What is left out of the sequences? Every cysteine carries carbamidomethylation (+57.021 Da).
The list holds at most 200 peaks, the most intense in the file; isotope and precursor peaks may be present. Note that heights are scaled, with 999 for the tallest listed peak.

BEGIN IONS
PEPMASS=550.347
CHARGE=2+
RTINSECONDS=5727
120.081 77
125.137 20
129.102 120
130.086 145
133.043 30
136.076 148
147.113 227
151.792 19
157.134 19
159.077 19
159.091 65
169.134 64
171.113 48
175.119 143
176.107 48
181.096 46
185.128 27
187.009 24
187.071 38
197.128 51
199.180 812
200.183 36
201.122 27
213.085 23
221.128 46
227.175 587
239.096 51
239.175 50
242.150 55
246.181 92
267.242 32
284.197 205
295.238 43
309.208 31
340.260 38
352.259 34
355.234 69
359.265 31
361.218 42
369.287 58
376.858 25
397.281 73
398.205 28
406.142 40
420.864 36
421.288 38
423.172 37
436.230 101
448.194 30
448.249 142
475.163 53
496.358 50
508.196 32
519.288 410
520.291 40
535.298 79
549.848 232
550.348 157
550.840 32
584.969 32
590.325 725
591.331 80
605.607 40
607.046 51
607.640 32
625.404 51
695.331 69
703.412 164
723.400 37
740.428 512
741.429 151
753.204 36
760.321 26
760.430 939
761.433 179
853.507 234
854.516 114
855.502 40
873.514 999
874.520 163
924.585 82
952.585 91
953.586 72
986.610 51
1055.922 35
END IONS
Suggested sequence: LLLGLAASSVR
Est. probability: 99%
Modified residues: none | Matched intensity: 61% | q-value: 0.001 | Protein match: Solute carrier family 15 member 3 (SLC15A3, Q8IY34) | Residues: 166-176 | Precursor neutral mass: 1098.679 Da | Cleavage: one end was not made by the enzyme | Order taken from the database: S9-V10
Identified fragments:
ion	m/z
int LA-CO	157.13
int AS	159.08
int LG	171.11
y1	175.12
int LA	185.13
a2	199.18
a2 isotope	200.18
b2	227.18
int GLA	242.15
int LLG	284.20
b3	340.26
int LGLA	355.23
y3	361.22
a4	369.29
b4	397.28
y4	448.25
y5	519.29
y5 isotope	520.29
p^2	550.35
y6	590.33
y6 isotope	591.33
y7	703.41
y8	760.43
y8 isotope	761.43
y9-H2O	855.50
y9	873.51
y9 isotope	874.52
y10	986.61

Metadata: The sample was prepared from Homo sapiens. Experimental condition: strain: HEK 293 Jump In T-REx; material: cells; genotype: overexpression of strep-HA-tagged SLC15A3; treatment: doxycycline induction; dose: 1 µg/mL doxycycline; time: 24 h induction; medium: high-glucose DMEM with 10% FBS; extract: StrepTactin affinity purification. Digest: trypsin. The spectra come from Q Exactive, and fragmentation was by HCD.